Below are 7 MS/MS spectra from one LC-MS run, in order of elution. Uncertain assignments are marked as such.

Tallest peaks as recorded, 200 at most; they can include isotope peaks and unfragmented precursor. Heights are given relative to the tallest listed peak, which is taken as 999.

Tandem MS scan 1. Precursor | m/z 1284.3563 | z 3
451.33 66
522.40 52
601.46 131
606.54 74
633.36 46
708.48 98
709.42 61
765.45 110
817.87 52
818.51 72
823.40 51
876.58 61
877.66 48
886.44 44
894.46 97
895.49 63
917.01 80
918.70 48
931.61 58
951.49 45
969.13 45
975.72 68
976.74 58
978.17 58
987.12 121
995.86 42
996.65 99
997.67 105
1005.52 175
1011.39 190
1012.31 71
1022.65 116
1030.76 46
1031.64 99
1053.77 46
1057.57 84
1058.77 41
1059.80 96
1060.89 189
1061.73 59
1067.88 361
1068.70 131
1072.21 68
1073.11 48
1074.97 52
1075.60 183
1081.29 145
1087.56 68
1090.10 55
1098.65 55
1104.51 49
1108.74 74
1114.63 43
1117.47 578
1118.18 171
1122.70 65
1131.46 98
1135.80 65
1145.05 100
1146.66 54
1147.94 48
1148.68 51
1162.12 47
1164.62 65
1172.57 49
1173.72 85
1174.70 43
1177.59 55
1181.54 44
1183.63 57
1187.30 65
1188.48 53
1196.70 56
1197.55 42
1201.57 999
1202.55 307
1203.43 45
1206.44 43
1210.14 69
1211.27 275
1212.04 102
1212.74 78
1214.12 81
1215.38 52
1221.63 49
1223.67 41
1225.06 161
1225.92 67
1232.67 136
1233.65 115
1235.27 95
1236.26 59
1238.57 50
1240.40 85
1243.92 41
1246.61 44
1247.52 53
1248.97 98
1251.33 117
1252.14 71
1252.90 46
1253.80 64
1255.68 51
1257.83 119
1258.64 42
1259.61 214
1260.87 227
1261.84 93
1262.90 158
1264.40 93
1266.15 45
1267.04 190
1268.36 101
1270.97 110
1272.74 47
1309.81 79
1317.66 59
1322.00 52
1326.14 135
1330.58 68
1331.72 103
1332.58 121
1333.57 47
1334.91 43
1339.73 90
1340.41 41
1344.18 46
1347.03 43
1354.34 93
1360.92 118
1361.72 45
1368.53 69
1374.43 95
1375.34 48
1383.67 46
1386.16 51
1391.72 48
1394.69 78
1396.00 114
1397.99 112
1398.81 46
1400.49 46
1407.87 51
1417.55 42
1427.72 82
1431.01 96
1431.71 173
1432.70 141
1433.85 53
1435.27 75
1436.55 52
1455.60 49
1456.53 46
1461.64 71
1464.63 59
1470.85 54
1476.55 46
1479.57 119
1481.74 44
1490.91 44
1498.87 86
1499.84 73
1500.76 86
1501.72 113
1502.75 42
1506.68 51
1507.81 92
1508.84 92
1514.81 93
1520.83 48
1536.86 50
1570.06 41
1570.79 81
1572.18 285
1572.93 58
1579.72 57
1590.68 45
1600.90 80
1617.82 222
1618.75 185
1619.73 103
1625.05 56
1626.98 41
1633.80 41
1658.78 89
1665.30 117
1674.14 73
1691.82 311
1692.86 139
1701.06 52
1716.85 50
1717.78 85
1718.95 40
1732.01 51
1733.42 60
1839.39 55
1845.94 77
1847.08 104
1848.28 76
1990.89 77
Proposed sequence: (tmtpro)-TMELK(tmtpro)PLN(deam)VSNNALVWTASDYADGEAK(tmtpro)
Posterior probability: 0.45
Alternative assignments: (tmtpro)-TMELK(tmtpro)PLNVSNNALVWTASDYADGEAK(tmtpro) picked at isotope +1 - 0.20; (tmtpro)-TMELK(tmtpro)PLNVSN(deam)NALVWTASDYADGEAK(tmtpro) - 0.05; (tmtpro)-TMELK(tmtpro)PLNVSNN(deam)ALVWTASDYADGEAK(tmtpro) - 0.05
Marked peaks for the first candidate: y1 = 451.33 | y2 = 522.40 | y4 = 708.48 | y5 = 823.40 | y6 = 894.46 | y6 13C = 895.49 | y7 = 1057.57 | b14 2+ = 1067.88 | b15 2+ = 1117.47 | y8 = 1172.57 | b16-H2O 2+ = 1201.57 | y9 = 1259.61 | y10 = 1330.58 | b20 2+ = 1397.99 | y11 = 1431.71 | y11 13C = 1432.70 | b21 2+ = 1479.57 | b22 2+ = 1514.81 | b23 2+ = 1572.18 | y12 = 1617.82 | y12 13C = 1618.75 | b25 2+ = 1665.30 | b26-H2O 2+ = 1691.82 | y13 = 1716.85

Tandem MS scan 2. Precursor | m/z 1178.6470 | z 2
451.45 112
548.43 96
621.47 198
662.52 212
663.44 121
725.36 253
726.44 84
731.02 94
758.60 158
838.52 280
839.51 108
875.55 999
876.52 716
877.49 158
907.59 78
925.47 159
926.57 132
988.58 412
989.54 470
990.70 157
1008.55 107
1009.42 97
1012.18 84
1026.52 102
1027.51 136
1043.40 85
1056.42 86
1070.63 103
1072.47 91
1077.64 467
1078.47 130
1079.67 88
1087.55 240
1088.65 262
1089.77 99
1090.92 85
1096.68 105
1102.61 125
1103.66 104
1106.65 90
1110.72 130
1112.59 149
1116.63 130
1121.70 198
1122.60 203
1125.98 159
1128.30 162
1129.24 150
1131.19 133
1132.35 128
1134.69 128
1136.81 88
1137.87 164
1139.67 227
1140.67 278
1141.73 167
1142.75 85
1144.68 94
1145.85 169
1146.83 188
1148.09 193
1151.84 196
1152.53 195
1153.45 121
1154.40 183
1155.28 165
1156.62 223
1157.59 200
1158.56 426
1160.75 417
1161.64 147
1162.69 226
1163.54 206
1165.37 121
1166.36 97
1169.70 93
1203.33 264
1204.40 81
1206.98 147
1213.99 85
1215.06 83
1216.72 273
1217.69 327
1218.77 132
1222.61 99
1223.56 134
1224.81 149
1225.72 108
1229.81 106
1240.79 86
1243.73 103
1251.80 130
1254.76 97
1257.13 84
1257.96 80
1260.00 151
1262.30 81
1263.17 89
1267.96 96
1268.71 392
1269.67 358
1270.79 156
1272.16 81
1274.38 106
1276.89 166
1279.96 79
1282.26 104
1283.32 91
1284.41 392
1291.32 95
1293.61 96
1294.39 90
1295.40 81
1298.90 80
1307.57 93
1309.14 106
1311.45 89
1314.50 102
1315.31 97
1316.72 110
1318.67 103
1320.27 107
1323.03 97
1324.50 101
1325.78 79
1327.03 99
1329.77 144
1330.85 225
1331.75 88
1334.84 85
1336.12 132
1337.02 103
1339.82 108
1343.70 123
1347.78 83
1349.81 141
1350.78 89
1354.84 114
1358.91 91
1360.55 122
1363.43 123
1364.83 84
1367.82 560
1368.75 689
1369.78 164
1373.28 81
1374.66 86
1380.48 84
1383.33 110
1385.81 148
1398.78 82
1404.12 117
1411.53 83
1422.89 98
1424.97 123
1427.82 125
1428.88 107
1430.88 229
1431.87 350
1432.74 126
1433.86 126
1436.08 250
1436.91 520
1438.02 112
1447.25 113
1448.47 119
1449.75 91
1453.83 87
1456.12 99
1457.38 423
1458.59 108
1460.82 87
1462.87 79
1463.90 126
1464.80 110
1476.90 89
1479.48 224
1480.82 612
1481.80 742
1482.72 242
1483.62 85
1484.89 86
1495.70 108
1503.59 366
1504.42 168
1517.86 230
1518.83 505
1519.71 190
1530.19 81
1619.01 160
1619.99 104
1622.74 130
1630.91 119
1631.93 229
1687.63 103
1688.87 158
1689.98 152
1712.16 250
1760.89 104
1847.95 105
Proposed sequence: (tmtpro)-GFSELSTLEVLPQVYNVR picked at isotope +1
Posterior probability: 0.60
Alternative assignments: (tmtpro)-GFSELSTLEVLPQVYN(deam)VR - 0.15; (tmtpro)-GFSELSTLEVLPQ(deam)VYNVR - 0.15
Marked peaks for the first candidate: b4 = 725.36 | b4 13C = 726.44 | b5 = 838.52 | b5 13C = 839.51 | y7 = 875.55 | y7 13C = 876.52 | b6-H2O = 907.59 | b6 = 925.47 | y8 = 988.58 | b7-H2O = 1008.55 | b7 = 1026.52 | b8-H2O = 1121.70 | b8 = 1139.67 | y10 = 1216.72 | b9 = 1268.71 | b9 13C = 1269.67 | y11 = 1329.77 | b10-H2O = 1349.81 | b10-H2O 13C = 1350.78 | b10 = 1367.82 | y12 = 1430.88 | b11-H2O = 1462.87 | b11 = 1480.82 | y13 = 1517.86 | y14 = 1630.91

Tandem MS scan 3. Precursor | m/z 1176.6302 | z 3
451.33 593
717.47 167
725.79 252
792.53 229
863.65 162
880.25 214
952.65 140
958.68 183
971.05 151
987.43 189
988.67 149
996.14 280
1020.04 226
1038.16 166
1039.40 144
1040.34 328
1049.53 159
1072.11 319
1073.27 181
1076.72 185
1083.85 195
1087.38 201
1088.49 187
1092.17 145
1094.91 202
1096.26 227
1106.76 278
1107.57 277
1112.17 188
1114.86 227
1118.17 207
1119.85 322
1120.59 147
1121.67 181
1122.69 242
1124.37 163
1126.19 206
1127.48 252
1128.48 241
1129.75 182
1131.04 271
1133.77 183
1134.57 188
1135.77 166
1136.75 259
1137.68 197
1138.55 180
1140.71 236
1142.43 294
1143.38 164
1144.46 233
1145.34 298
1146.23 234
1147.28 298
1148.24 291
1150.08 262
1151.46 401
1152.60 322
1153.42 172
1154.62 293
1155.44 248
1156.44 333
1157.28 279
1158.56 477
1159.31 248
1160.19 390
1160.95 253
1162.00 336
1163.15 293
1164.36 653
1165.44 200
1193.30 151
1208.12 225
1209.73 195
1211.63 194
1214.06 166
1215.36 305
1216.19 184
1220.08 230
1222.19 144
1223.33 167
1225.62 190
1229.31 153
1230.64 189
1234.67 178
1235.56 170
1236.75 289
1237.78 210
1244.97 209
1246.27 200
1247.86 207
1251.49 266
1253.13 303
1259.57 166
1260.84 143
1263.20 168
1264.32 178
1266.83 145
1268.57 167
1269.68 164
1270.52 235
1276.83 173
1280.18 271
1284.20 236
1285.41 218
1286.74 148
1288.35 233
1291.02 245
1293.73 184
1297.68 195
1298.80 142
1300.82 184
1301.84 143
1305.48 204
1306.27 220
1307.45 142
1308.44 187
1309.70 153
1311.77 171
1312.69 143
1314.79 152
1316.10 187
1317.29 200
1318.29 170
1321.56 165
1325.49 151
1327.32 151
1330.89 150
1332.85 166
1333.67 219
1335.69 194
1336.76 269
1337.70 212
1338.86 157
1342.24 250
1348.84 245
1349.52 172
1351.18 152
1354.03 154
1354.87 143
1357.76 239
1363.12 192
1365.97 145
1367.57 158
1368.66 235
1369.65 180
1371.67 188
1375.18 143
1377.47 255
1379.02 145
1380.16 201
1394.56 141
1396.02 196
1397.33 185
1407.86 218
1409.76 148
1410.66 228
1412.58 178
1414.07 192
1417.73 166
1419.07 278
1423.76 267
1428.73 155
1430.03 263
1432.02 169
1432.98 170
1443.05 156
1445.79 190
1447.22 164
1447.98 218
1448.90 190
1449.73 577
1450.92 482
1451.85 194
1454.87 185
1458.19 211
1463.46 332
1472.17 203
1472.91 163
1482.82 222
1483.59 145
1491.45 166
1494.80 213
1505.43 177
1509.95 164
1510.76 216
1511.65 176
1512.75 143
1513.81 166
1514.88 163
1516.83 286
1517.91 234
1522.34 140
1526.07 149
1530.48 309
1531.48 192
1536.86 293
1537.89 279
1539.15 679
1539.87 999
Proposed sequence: (tmtpro)-AVEIYASVAQLSPLDSETLEN(deam)EANNIK(tmtpro)
Posterior probability: 0.40
Alternative assignments: (tmtpro)-AVEIYASVAQ(deam)LSPLDSETLENEANNIK(tmtpro) - 0.35; (tmtpro)-AVEIYASVAQLSPLDSETLENEANNIK(tmtpro) picked at isotope +1 - 0.10
Marked peaks for the first candidate: y1 = 451.33 | b4 = 717.47 | y4 = 792.53 | y5 = 863.65 | y16 2+ = 1040.34 | b10 = 1336.76 | b10 13C = 1337.70 | b11 = 1449.73 | b26-H2O 2+ = 1530.48 | b12 = 1536.86 | b12 13C = 1537.89 | b26 2+ = 1539.15

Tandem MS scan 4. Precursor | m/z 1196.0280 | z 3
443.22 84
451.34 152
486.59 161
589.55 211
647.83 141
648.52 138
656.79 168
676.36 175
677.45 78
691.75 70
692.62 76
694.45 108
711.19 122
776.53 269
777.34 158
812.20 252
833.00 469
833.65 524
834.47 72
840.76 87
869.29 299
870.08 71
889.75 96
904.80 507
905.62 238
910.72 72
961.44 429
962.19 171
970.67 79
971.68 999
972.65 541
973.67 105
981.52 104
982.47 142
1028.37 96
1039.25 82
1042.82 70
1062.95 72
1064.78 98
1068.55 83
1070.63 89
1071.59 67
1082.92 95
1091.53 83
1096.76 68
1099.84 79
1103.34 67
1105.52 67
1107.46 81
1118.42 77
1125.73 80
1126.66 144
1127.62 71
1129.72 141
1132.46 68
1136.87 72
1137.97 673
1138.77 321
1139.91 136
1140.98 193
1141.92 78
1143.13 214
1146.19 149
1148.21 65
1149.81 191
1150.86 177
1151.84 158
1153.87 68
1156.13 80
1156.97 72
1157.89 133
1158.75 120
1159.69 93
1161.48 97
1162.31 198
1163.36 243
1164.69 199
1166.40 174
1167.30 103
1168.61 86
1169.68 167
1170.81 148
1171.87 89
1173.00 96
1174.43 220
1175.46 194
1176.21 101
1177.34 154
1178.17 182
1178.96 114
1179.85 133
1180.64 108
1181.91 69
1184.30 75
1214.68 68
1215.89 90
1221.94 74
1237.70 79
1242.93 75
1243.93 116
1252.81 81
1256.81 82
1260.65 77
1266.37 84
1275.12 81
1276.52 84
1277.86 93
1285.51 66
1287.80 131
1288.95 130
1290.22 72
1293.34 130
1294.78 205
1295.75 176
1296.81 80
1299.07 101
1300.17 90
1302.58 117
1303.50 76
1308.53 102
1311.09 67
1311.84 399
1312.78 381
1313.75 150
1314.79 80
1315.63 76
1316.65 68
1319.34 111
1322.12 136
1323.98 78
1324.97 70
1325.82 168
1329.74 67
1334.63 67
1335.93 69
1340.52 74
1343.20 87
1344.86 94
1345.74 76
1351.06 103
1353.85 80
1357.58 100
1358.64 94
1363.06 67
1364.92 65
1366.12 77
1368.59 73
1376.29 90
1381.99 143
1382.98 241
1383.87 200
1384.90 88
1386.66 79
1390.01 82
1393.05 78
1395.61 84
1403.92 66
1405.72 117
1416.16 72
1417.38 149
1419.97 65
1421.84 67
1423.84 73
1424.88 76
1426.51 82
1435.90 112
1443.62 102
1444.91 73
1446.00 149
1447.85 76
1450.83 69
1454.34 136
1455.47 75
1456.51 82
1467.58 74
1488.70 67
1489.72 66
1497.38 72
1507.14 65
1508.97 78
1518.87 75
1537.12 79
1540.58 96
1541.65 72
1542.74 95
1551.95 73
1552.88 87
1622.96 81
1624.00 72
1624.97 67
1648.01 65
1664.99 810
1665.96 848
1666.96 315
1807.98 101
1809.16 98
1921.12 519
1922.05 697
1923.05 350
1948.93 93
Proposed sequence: (tmtpro)-GPPPSGIATLVSGIAGGAIPGQAPGSVPGPGLVK(tmtpro) picked at isotope +1
Posterior probability: 0.90
Marked peaks: y1 = 451.34 | y15 2+ = 833.00 | b17 2+ = 869.29 | y16 2+ = 889.75 | b18 2+ = 904.80 | b19 2+ = 961.44 | y7 = 971.68 | y7 13C = 972.65 | b8 = 981.52 | y8 = 1070.63 | y8 13C = 1071.59 | b23 2+ = 1137.97 | y23 2+ = 1146.19 | y9 = 1157.89 | y9 13C = 1158.75 | b11 = 1294.78 | b11 13C = 1295.75 | y11 = 1311.84 | y11 13C = 1312.78 | a12 = 1353.85 | y12 = 1382.98 | y12 13C = 1383.87 | b14 = 1551.95 | b14 13C = 1552.88 | b15 = 1622.96 | b15 13C = 1624.00 | y15-NH3 = 1648.01 | y15 = 1664.99 | y15 13C = 1665.96 | b18 = 1807.98 | b18 13C = 1809.16 | b19 = 1921.12 | b19 13C = 1922.05

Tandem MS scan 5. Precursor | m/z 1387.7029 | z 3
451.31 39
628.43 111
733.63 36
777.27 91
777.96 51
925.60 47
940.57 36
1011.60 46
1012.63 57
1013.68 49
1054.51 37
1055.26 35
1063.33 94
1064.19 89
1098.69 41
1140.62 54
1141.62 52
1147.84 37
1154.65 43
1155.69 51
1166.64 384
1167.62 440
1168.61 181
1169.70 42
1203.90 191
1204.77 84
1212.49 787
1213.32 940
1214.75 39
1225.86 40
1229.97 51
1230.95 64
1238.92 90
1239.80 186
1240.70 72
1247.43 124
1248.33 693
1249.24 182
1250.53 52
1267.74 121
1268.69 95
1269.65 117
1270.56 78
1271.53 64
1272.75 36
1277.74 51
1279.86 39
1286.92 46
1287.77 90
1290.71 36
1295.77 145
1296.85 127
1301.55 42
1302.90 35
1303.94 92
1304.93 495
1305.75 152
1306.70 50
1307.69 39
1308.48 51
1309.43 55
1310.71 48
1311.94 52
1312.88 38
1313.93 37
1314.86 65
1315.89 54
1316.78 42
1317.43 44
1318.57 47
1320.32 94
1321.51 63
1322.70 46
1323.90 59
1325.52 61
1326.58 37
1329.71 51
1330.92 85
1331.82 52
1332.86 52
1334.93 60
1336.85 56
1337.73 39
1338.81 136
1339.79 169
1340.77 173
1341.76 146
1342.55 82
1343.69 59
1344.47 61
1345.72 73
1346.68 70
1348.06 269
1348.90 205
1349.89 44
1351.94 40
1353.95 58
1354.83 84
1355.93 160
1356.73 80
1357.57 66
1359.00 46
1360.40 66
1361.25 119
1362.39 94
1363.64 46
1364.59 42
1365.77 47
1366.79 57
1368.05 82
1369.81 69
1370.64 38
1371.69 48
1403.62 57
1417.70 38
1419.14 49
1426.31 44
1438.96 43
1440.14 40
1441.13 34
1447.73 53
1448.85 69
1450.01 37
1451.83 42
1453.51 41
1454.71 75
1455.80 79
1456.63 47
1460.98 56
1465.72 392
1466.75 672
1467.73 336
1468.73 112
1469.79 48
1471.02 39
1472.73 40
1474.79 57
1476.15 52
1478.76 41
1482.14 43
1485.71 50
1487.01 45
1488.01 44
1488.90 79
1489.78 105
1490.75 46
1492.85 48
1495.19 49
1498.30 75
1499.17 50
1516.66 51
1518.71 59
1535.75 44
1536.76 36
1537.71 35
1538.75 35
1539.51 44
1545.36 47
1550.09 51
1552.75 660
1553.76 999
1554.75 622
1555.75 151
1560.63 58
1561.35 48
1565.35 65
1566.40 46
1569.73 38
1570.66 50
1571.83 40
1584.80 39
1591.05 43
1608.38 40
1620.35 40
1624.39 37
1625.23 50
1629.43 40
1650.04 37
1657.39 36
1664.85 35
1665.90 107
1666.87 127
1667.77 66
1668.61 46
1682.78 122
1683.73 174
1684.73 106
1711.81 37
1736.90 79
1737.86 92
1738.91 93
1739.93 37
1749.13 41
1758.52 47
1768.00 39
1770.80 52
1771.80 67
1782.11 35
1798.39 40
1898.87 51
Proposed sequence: (tmtpro)-TLYEEAEEANDLSQQVANLAISPTTPGPTWPGDALR picked at isotope +2
Posterior probability: 0.45
Alternative assignments: (tmtpro)-TLYEEAEEAN(deam)DLSQQVANLAISPTTPGPTWPGDALR picked at isotope +1 - 0.15; (tmtpro)-TLYEEAEEANDLSQQVAN(deam)LAISPTTPGPTWPGDALR picked at isotope +1 - 0.10; (tmtpro)-TLYEEAEEANDLSQQ(deam)VANLAISPTTPGPTWPGDALR picked at isotope +1 - 0.10
Marked peaks for the first candidate: y6 = 628.43 | b5 = 940.57 | b6 = 1011.60 | y9 = 1012.63 | b7 = 1140.62 | y11 = 1166.64 | b19 2+ = 1212.49 | b20-H2O 2+ or y24 2+ = 1238.92 | b20 2+ = 1247.43 | y12 = 1267.74 | y12 13C = 1268.69 | b8 = 1269.65 | b8 13C = 1270.56 | y25 2+ = 1295.77 | b22-H2O 2+ = 1338.81 | b9 = 1340.77 | b9 13C = 1341.76 | b22 2+ = 1348.06 | b10 = 1454.71 | b10 13C = 1455.80 | y14 = 1465.72 | y15 = 1552.75 | b11 = 1569.73 | y16 = 1665.90 | b12 = 1682.78 | y17 = 1736.90 | y17 13C = 1737.86

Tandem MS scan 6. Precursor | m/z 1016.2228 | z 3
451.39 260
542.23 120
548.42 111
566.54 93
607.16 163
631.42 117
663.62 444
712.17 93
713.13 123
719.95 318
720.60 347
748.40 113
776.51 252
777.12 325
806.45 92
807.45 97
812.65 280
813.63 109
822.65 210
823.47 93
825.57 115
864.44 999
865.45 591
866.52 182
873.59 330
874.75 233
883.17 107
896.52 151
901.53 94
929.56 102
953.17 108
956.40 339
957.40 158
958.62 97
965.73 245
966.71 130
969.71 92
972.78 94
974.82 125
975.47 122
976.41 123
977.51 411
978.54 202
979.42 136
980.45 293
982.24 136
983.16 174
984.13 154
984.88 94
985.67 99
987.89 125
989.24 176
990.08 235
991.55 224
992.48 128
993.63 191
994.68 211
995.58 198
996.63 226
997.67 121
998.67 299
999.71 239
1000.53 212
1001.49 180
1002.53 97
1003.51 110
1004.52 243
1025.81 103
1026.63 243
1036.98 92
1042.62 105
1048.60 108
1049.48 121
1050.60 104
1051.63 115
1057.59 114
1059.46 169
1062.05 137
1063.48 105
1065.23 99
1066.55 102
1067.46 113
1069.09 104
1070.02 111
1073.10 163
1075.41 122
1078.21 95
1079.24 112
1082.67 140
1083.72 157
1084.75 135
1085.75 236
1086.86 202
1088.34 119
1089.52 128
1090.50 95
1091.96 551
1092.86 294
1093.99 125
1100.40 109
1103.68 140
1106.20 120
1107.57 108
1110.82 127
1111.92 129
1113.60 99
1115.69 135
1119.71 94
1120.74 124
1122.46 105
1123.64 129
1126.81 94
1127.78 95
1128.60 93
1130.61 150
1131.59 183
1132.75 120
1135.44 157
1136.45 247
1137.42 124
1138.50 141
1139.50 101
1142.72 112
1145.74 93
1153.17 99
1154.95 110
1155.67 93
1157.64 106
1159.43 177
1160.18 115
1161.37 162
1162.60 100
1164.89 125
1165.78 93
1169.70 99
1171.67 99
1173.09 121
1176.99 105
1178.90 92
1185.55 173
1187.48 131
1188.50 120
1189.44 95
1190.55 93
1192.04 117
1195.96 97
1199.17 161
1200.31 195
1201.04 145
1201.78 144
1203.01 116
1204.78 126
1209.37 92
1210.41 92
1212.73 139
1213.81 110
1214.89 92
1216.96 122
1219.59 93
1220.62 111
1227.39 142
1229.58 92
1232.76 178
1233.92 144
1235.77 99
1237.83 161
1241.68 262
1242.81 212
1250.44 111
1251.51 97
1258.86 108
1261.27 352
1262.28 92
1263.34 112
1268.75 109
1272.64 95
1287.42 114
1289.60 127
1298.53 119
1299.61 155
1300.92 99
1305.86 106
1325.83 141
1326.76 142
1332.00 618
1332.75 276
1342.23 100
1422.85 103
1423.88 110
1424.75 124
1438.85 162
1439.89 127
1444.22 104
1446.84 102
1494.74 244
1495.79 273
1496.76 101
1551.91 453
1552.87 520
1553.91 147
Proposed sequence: (tmtpro)-SLGPDVPELIILPVYSALPSEM(ox)QTR picked at isotope +1
Posterior probability: 0.85
Marked peaks: b10 2+ = 663.62 | b11 2+ = 719.95 | y7 = 864.44 | y7 13C = 865.45 | b6 = 873.59 | b15 2+ = 956.40 | y8 = 977.51 | y8 13C = 978.54 | y9 = 1048.60 | b18 2+ = 1091.96 | y10 = 1135.44 | b9 = 1212.73 | b9 13C = 1213.81 | y11 = 1298.53 | b10 = 1325.83 | b10 13C = 1326.76 | b11 = 1438.85 | b11 13C = 1439.89 | y13 = 1494.74 | y13 13C = 1495.79 | b12 = 1551.91 | b12 13C = 1552.87

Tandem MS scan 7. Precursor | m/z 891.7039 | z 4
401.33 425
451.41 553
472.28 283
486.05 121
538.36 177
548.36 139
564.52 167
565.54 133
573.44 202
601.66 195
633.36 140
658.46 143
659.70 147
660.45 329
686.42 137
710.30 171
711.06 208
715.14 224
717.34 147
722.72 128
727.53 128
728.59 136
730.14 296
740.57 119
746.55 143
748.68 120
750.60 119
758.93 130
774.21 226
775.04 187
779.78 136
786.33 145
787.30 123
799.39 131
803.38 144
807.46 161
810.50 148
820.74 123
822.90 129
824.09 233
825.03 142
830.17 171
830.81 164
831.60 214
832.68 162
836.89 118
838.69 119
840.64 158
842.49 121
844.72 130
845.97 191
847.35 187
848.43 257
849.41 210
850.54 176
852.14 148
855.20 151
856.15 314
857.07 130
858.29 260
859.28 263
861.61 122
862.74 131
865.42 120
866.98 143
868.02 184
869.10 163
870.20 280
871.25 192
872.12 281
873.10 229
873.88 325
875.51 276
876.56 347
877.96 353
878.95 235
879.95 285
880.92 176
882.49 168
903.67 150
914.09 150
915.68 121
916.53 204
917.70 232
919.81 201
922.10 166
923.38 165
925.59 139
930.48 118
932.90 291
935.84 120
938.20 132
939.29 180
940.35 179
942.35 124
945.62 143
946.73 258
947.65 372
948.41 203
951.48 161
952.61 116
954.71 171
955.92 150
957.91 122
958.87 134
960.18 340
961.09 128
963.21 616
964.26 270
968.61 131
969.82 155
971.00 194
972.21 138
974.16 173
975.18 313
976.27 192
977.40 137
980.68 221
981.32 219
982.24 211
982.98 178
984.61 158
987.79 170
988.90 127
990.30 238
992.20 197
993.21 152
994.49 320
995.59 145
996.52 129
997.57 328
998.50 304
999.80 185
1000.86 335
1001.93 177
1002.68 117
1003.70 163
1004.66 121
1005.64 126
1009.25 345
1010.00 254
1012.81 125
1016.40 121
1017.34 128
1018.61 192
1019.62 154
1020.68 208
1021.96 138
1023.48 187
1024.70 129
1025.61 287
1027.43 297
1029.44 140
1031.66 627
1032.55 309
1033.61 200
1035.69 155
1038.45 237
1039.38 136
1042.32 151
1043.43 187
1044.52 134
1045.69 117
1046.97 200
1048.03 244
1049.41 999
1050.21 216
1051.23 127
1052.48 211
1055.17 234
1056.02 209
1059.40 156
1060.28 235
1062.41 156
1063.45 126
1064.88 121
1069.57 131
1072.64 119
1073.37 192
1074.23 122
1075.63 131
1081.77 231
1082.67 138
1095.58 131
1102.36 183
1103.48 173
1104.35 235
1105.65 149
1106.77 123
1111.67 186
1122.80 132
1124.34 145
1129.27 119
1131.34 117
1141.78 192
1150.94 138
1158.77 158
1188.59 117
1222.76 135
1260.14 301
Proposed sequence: (tmtpro)-VEAIIASMQATGAEEAQLQEIEEMITAPER picked at isotope +1
Posterior probability: 0.35
Alternative assignments: (tmtpro)-VEAIIASMQ(deam)ATGAEEAQLQEIEEMITAPER - 0.10; (tmtpro)-VEAIIASMQATGAEEAQ(deam)LQEIEEMITAPER - 0.05
Marked peaks for the first candidate: y3 = 401.33 | y4 = 472.28 | y5 = 573.44 | y6 = 686.42 | y9 = 1075.63 | y10 = 1188.59

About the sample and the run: The sample derives from Homo sapiens. The sample: strain: HEK293T; material: cultured cells; extract: AHA-labelled newly synthesized proteins, streptavidin enrichment. Enzyme: trypsin. How were the spectra acquired? On Orbitrap Fusion Lumos, using CID. Expect fragment mass errors of up to 0.5 m/z.